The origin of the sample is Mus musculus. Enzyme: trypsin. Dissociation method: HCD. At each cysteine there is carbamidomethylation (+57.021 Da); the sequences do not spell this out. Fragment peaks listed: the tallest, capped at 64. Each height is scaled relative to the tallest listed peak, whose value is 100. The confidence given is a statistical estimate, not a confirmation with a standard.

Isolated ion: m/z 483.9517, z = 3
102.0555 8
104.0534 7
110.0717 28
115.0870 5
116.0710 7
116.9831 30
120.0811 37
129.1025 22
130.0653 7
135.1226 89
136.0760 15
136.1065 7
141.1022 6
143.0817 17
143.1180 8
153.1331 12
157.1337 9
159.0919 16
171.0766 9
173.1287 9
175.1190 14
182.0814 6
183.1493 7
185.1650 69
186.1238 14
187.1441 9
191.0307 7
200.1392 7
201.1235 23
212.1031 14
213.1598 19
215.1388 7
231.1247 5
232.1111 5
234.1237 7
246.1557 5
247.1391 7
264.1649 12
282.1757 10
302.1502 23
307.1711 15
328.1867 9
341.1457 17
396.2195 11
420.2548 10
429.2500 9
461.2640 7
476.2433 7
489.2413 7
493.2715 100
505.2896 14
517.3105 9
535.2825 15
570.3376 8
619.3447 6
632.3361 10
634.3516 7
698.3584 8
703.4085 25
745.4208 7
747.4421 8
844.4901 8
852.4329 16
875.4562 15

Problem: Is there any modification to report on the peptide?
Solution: Yes, it carries a heavy SILAC label on K5 and a heavy SILAC label on K13.

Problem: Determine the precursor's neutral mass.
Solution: 1448.833 Da, i.e. (m/z − 1.00728) × 3.

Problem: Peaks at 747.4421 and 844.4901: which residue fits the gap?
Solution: The gap equals 97.0480 and corresponds to proline (P), which has a residue mass of 97.0528.

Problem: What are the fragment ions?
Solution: y1 +K(+6.02) at 153.13, y2 +E at 282.18, y3 +N at 396.22, y4 +P at 493.27, y4++ at 247.14, y6 +PI at 703.41, y8 +GD at 875.46, y9++ +K(+6.02) at 505.29, y11++ +DI at 619.34, b2 +LV at 213.16, b3 +D at 328.19, b7 at 747.44, b8 +P at 844.49, y1-H2O at 135.12, y1-NH3 at 136.11, y2-H2O at 264.16, y4-NH3 at 476.24, a2 at 185.17, internal-K(+6.02)GD at 307.17, internal-PNE at 341.15, internal-DIK(+6.02)G at 420.25, E immonium at 102.06

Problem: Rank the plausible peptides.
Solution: LVDIK(+6.02)GDPIPNEK(+6.02) - firm, 99%

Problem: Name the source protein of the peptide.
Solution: Murinoglobulin-1 (Mug1, P28665), residues 361 to 373; the same sequence is also encoded elsewhere (other genes: 1).

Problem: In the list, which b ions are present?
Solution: b2, b3, b7 and b8.

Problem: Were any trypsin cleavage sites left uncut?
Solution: The peptide contains none.

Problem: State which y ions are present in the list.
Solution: y1, y2, y3, y4, y6, y8, y9 and y11.